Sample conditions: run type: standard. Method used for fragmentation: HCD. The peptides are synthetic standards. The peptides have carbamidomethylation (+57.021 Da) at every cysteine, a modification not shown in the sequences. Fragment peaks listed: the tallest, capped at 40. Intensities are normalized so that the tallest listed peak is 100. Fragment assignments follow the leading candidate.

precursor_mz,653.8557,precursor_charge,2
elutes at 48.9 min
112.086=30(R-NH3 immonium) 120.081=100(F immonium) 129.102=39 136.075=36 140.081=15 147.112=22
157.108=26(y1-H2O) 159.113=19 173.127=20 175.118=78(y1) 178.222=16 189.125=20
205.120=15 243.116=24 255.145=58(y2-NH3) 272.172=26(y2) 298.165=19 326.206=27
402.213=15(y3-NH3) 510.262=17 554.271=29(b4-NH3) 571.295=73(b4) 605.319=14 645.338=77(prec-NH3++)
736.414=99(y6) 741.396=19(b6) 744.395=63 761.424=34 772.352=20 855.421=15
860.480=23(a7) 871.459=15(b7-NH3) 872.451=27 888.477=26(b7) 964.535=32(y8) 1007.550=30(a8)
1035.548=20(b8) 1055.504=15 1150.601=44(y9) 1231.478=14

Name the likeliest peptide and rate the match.
RWLDGLFFPR
Confidence in the match: 0.99

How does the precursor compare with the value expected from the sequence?
The deviation from the calculated m/z of 653.8564 is -1.1 ppm.